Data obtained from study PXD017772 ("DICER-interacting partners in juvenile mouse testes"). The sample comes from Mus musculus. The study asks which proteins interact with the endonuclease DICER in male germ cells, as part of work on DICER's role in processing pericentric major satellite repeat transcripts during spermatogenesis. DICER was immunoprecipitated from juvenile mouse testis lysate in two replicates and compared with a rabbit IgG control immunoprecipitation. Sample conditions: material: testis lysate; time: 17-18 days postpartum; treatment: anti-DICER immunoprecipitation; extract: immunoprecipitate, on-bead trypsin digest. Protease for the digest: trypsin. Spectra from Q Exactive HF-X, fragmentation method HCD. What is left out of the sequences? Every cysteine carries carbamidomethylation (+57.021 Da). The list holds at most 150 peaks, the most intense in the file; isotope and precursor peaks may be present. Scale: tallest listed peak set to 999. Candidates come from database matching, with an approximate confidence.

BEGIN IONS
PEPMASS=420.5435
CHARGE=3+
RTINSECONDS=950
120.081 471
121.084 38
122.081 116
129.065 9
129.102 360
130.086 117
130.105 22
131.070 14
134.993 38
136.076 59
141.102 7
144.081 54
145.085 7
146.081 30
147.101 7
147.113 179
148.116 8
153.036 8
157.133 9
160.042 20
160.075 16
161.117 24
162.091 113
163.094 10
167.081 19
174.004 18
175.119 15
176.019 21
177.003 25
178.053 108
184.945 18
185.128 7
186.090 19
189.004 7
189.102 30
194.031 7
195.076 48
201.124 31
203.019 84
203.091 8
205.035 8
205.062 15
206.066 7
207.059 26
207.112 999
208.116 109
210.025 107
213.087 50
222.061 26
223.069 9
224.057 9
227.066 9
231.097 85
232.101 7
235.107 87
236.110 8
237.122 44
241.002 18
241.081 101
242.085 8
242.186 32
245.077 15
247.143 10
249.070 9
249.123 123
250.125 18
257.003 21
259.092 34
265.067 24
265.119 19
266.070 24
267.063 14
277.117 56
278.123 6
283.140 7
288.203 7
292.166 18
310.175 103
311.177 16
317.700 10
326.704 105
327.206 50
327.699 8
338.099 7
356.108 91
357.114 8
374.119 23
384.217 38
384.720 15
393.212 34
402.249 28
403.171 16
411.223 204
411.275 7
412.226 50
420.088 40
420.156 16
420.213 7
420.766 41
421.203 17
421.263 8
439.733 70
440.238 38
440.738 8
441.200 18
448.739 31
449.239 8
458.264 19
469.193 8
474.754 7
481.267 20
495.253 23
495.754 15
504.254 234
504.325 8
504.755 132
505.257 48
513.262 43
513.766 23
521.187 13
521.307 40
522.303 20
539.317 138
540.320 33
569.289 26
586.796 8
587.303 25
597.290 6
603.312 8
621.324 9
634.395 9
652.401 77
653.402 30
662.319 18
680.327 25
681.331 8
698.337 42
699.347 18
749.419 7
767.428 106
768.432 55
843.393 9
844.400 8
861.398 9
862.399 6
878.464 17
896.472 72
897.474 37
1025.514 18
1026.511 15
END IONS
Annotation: 120.081 [Imm-F], 121.084 [Imm-F iso1], 129.102 [y1-18], 130.086 [y1-17], 130.105 [y1-18 iso1], 136.076 [Imm-Y], 147.113 [y1], 148.116 [y1 iso1], 207.112 [a2], 208.116 [a2 iso1], 227.066 [int. ED-18], 231.097 [int. EE-28], 232.101 [int. EE-28 iso1], 235.107 [b2], 236.110 [b2 iso1], 237.122 [int. TY-28], 241.081 [int. EE-18], 242.085 [int. EE-18 iso1], 242.186 [int. LK], 245.077 [int. ED], 249.123 [int. FE-28], 250.125 [int. FE-28 iso1], 259.092 [int. EE], 265.119 [int. TY], 277.117 [int. FE], 278.123 [int. FE iso1], 292.166 [y2-18], 310.175 [y2], 311.177 [y2 iso1], 317.700 [y5-18^2], 326.704 [y5^2], 327.206 [y5^2 iso1], 356.108 [int. EED-18], 357.114 [int. EED-18 iso1], 374.119 [int. EED], 384.217 [y6^2], 384.720 [y6^2 iso1], 393.212 [y3-18], 411.223 [y3], 412.226 [y3 iso1], 439.733 [y7-18^2], 440.238 [y7-18^2 iso1], 440.738 [y7-18^2 iso2], 448.739 [y7^2], 449.239 [y7^2 iso1], 504.254 [y8-18^2], 504.755 [y8-18^2 iso1], 505.257 [y8-18^2 iso2], 513.262 [y8^2], 513.766 [y8^2 iso1], 521.187 [int. FEED], 521.307 [y4-18], 539.317 [y4], 540.320 [y4 iso1], 586.796 [y9^2], 634.395 [y5-18], 652.401 [y5], 653.402 [y5 iso1], 749.419 [y6-18], 767.428 [y6], 768.432 [y6 iso1], 878.464 [y7-18], 896.472 [y7], 897.474 [y7 iso1], 1025.514 [y8], 1026.511 [y8 iso1]
ID: SFEEDLKTYK - 0.99
Elemental formula: C57H86N12O20
Precursor error: +0.4 ppm
Cleavages seen: 9 of 9
From protein: Endoribonuclease Dicer (Dicer1, Q8R418)
Location: 571-580
Protein's organism: Mus musculus
Precursor neutral mass: 1258.609 Da
Order not fixed by the main ion series: none